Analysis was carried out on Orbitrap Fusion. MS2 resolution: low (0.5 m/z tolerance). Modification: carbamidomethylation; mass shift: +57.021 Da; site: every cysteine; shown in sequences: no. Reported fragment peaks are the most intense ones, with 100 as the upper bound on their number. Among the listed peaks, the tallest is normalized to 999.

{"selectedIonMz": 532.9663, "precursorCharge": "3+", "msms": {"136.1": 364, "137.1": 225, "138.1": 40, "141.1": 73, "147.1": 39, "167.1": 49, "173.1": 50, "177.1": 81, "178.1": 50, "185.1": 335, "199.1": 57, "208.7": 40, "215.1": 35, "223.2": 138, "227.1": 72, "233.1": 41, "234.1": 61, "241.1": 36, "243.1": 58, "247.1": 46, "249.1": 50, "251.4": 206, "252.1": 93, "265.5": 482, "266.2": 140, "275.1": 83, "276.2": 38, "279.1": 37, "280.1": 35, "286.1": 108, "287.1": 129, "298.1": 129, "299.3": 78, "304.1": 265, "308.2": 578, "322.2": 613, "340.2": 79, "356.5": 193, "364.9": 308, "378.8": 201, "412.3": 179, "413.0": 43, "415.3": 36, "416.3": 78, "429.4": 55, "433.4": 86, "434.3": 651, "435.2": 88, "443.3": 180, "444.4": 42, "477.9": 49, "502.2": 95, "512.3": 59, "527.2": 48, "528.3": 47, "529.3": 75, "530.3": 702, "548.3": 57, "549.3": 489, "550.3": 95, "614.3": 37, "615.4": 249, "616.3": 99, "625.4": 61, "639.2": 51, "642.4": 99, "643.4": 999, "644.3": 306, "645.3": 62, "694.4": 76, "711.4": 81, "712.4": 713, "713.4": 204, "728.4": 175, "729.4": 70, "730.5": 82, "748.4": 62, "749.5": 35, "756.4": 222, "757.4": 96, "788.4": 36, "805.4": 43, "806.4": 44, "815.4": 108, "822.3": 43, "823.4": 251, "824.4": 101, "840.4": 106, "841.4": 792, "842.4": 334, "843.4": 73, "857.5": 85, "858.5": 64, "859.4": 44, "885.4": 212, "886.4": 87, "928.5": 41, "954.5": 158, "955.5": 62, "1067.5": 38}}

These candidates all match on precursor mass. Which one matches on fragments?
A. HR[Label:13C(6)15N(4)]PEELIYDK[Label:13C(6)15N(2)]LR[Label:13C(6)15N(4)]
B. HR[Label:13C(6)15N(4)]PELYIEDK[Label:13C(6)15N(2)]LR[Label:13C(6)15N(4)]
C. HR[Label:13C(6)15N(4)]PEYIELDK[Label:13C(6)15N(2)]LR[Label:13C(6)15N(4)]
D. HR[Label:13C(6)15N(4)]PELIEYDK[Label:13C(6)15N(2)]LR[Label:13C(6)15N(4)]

(D)
Count of matched b and y ions: 15 for A, 16 for B, 11 for C and 21 for D.

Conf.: very strong, 99%
Ion assignments:
643.4	b5
841.4	y6
712.4	y5
530.3	b4
434.3	y3
322.2	b5++
549.3	y4
265.5	b4++
136.1	imm Y
185.1	y1
842.4	y6 iso1
644.3	b5 iso1
304.1	b2
823.4	y6-H2O
615.4	a5
756.4	b6
885.4	b7
713.4	y5 iso1
378.8	b6++
356.5	y8+++ or y5++
443.3	b7++
412.3	y6-H2O++
954.5	y7
287.1	b2-NH3
298.1	y2
286.1	b2-H2O
824.4	y6-H2O iso1
757.4	b6 iso1
550.3	y4 iso1
502.2	a4
435.2	y3 iso1
886.4	b7 iso1
730.5	y11++
416.3	y3-H2O
694.4	y5-H2O
955.5	y7 iso1
625.4	b5-H2O
512.3	b4-H2O
477.9	y7++
167.1	y1-H2O
1067.5	y8